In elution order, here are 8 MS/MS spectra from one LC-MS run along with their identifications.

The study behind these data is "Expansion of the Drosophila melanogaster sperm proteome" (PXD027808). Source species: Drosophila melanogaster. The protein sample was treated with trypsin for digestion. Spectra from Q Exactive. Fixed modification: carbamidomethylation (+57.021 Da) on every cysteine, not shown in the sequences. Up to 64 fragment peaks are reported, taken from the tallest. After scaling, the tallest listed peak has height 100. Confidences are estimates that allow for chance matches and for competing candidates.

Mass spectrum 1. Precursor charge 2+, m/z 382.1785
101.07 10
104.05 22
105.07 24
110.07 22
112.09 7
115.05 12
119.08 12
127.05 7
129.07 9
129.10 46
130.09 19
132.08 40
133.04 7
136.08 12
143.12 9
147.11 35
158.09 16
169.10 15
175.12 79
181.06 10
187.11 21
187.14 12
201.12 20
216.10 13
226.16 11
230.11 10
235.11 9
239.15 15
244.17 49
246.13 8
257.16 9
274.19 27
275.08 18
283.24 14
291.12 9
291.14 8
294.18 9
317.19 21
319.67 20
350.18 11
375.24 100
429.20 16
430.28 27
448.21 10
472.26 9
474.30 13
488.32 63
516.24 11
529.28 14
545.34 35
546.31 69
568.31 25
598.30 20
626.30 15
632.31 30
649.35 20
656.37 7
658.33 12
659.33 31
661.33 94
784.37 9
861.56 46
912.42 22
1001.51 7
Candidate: M(+15.99)SGPMPK, high, 90%
Explained intensity: 17%
Bond coverage: 4 of 6
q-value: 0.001
Stretches of unproven order: M1-S2, P4-M5
Assignments:
ion	m/z
imm(M)	104.05
y1-H2O	129.10
y1-NH3	130.09
y1	147.11
y2-H2O	226.16
y2	244.17
precursor-CH4SO++	350.18
y4	472.26
y5	529.28
y6-H2O	598.30

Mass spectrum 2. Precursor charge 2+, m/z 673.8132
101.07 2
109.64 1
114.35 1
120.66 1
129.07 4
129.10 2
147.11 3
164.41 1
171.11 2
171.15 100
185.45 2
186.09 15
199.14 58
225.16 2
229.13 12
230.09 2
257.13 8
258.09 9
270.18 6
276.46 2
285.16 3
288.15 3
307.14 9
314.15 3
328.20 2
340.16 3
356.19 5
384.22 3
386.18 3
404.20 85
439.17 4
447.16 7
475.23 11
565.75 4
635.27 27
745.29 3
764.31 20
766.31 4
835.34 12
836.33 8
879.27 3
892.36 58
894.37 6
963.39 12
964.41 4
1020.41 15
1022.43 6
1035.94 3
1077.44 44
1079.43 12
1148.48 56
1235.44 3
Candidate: VVAGGAGAECAPCK, very high, 99%
Explained intensity: 85%
Bond coverage: 12 of 13
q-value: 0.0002
Stretches of unproven order: none
Assignments:
ion	m/z
internal AG-CO	101.07
internal AG	129.07
y1-H2O	129.10
y1	147.11
internal VA	171.11
a2	171.15
internal AGG	186.09
b2	199.14
internal PC-CO	230.09
internal AGGA	257.13
internal PC	258.09
b3	270.18
internal VAGG	285.16
y2	307.14
b5	384.22
y3-H2O	386.18
y3	404.20
y4	475.23
y12-H2O++	565.75
y5	635.27
y6	764.31
y7	835.34
y8	892.36
y9	963.39
y10	1020.41
y11	1077.44
y12	1148.48

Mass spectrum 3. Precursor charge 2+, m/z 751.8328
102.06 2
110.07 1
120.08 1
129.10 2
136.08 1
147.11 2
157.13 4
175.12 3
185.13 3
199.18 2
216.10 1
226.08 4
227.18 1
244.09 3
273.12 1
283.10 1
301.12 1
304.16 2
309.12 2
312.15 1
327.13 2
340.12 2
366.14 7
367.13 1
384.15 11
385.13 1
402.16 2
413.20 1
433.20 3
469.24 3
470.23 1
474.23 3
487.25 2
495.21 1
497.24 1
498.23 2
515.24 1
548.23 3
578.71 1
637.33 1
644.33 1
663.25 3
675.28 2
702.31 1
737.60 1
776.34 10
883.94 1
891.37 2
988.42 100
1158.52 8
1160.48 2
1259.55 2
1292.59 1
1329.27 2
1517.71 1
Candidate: ENTGLPDLDDEER, very high, 99%
Explained intensity: 72%
Bond coverage: 11 of 12
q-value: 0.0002
Protein match: Malate dehydrogenase (Mdh2b, Q8T412)
Stretches of unproven order: E1-N2
Assignments:
ion	m/z
a1	102.06
y1	175.12
a2	216.10
b2-H2O	226.08
b2	244.09
internal NTG	273.12
y2	304.16
b3-H2O	327.13
b4-H2O	384.15
b4-NH3	385.13
b4	402.16
y3	433.20
a5	487.25
b5-H2O	497.24
b5	515.24
y4	548.23
y5	663.25
y6	776.34
y7	891.37
y8	988.42
y10	1158.52

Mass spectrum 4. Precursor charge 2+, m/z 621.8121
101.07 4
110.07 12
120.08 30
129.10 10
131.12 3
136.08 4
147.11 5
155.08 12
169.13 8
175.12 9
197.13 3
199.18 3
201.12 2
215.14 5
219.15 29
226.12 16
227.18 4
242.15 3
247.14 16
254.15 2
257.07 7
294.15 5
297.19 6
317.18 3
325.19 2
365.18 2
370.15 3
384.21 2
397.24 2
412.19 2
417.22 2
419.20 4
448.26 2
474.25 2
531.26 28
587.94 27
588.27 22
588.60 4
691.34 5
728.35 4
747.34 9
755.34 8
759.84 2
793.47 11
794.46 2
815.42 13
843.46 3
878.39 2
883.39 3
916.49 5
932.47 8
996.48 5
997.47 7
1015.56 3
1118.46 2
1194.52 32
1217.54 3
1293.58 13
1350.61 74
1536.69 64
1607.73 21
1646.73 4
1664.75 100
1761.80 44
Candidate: FVLQNEFAM(+15.99)K, high, 90%
Explained intensity: 16%
Bond coverage: 6 of 9
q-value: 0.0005
Protein match: Citrate synthase (Cs2, Q95TZ4)
Stretches of unproven order: F1-V2, N5-F7
Assignments:
ion	m/z
imm(Q)	101.07
imm(F)	120.08
y1-H2O	129.10
y1	147.11
a2	219.15
b2	247.14
y2	294.15
y3	365.18
y4-CH4SO	448.26
y6-CH4SO	691.34
y6	755.34
y7	883.39
y8	996.48

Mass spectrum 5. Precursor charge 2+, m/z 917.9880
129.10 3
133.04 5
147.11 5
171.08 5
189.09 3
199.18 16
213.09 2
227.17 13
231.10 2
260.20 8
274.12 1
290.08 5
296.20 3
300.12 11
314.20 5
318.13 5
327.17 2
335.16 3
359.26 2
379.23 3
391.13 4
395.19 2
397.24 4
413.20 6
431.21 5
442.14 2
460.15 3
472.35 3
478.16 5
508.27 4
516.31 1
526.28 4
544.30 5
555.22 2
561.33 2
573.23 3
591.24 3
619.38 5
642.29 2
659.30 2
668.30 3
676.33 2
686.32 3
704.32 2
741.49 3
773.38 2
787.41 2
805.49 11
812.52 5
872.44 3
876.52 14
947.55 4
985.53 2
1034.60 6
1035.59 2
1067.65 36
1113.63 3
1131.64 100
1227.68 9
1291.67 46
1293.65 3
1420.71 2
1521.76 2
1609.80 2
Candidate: LLSTECPSAASVM(+15.99)LVLK, very high, 99%
Explained intensity: 86%
Bond coverage: 14 of 16
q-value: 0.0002
Protein match: Male fertility factor kl3 (kl-3, A8Y5B7)
Stretches of unproven order: S11-V12
Assignments:
ion	m/z
y1-H2O	129.10
imm(C(cam))	133.04
y1	147.11
internal ST-H2O	171.08
internal ST	189.09
a2	199.18
internal TE-H2O	213.09
b2	227.17
internal TE	231.10
y2	260.20
internal EC	290.08
b3-H2O	296.20
internal STE-H2O	300.12
b3	314.20
internal STE	318.13
internal PSAA	327.17
y3	359.26
internal TEC	391.13
b4-H2O	397.24
internal LSTE	431.21
y4	472.35
internal STEC	478.16
b5-H2O	526.28
b5	544.30
y5	619.38
a6	676.33
b6-H2O	686.32
b6	704.32
y7-CH4SO	741.49
y7	805.49
y8-CH4SO	812.52
y8	876.52
y9	947.55
y10	1034.60
y11-CH4SO	1067.65
y11-H2O	1113.63
y11	1131.64
y12-CH4SO	1227.68
y12	1291.67
y13	1420.71
y14	1521.76

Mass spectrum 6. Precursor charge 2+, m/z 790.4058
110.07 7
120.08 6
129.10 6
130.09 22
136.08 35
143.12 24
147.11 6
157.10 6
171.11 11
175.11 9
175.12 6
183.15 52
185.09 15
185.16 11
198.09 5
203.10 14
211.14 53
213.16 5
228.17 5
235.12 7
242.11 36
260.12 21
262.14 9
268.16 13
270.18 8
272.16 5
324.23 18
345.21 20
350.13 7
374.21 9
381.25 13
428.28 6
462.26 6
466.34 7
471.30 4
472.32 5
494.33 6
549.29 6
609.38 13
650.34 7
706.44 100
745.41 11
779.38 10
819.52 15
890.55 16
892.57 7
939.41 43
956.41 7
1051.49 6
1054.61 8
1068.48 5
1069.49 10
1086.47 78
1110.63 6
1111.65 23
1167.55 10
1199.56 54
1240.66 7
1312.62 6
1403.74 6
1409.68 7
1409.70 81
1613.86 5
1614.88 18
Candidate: GLPLLFCETSSLDK, very high, 99%
Explained intensity: 41%
Bond coverage: 11 of 13
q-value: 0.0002
Protein match: Citrate synthase (Cs2, Q95TZ4)
Stretches of unproven order: G1-L2, S11-L12
Assignments:
ion	m/z
imm(F)	120.08
y1-H2O	129.10
y1-NH3	130.09
a2	143.12
y1	147.11
b2	171.11
y2	262.14
b3	268.16
internal LPL	324.23
b4	381.25
y4	462.26
a5	466.34
internal PLLF	471.30
b5	494.33
y5	549.29
y6	650.34
y7	779.38
y8	939.41
y9	1086.47
y10	1199.56
y12	1409.70

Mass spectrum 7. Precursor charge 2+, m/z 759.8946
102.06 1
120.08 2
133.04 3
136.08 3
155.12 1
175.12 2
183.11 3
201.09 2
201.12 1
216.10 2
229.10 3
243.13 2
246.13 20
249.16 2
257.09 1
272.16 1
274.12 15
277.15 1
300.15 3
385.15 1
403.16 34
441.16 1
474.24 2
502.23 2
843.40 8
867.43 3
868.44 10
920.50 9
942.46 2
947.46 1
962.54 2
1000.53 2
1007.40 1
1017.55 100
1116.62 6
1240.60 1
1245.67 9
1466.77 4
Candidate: CLEVPPLCLVYR, high, 90%
Explained intensity: 79%
Bond coverage: 5 of 11
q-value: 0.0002
Stretches of unproven order: C1-L2, P6-Y11
Assignments:
ion	m/z
imm(E)	102.06
a1	133.04
imm(Y)	136.08
y1	175.12
internal LE	243.13
a2	246.13
b2	274.12
b3-H2O	385.15
b3	403.16
a4	474.24
b4	502.23
y7	920.50
y8-NH3	1000.53
y8	1017.55
y9	1116.62
y10	1245.67

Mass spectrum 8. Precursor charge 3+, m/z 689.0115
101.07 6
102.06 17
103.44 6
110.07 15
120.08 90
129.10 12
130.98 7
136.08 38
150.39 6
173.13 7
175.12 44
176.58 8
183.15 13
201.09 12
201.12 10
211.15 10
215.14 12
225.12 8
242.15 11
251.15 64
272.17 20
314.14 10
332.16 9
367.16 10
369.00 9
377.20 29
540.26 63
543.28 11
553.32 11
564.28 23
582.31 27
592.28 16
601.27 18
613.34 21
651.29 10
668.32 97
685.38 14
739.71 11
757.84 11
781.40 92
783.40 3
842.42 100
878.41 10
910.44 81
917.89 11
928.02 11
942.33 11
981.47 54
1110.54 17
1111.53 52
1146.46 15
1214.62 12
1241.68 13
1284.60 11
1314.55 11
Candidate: LHPSFPYIEAEIQYAMR, very high, 99%
Explained intensity: 70%
Bond coverage: 11 of 16
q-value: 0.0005
Protein match: Glycerol-3-phosphate dehydrogenase (Gpo3, Q8MR87)
Stretches of unproven order: L1-H2, P3-F5, P6-Y7, A15-M16
Assignments:
ion	m/z
imm(Q)	101.07
imm(E)	102.06
imm(H)	110.07
imm(F)	120.08
imm(Y)	136.08
y1	175.12
internal EA	201.09
internal IQ	242.15
b2	251.15
internal PSF	332.16
y3	377.20
y4	540.26
b5-H2O	564.28
b5	582.31
internal PSFPY	592.28
y5-NH3	651.29
y5	668.32
y6	781.40
b7	842.42
y7	910.44
y8	981.47
y9	1110.54
b11	1284.60